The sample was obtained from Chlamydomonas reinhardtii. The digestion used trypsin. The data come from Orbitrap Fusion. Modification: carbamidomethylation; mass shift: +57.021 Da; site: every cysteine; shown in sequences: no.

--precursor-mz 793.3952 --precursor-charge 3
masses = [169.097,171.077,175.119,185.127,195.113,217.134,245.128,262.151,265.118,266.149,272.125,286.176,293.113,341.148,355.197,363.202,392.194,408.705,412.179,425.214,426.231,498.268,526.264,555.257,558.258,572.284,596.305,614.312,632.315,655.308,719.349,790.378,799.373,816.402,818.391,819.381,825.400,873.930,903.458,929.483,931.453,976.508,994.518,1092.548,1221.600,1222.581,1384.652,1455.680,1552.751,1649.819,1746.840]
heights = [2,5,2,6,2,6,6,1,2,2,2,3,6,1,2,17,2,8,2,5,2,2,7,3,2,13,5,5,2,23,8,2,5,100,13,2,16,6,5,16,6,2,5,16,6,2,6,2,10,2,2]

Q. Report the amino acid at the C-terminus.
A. Arginine, written R.

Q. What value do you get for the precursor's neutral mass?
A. Take the m/z, subtract 1.00728, multiply what remains by 3, and you get 2377.164 Da.

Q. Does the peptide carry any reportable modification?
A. No, nothing to report.

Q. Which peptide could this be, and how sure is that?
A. AITSTSAPPPAYEYLPFFYSR (0.99)

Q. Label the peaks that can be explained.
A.
175.12: y1
262.15: y2
425.21: y3
572.28: y4
719.35: y5
816.40: y6
408.71: y6^2
929.48: y7
1092.55: y8
1221.60: y9
1384.65: y10
1455.68: y11
1552.75: y12
1649.82: y13
825.40: y13^2
1746.84: y14
873.93: y14^2
185.13: b2
286.18: b3
632.32: b7
994.52: b11
245.13: y2-NH3
555.26: y4-NH3
799.37: y6-NH3
355.20: b4-H2O
614.31: b7-H2O
976.51: b11-H2O
169.10: internal-AP
195.11: internal-PP
265.12: internal-YE-CO
266.15: internal-APP
293.11: internal-YE
363.20: internal-APPP
392.19: internal-PFF
526.26: internal-PPPAY
558.26: internal-PPAYE
655.31: internal-PPPAYE

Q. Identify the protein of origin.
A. monodehydroascorbate reductase (NADH) (CHLRE_17g712100v5, A0A2K3CPN0), residues 337 to 357.

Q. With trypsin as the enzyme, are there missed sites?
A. None present.

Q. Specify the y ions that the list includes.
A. y1, y2, y3, y4, y5, y6, y7, y8, y9, y10, y11, y12, y13 and y14.

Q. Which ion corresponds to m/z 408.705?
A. The identity of the m/z 408.705 peak is y6^2: the last 6 residues (PFFYSR), charge 2+.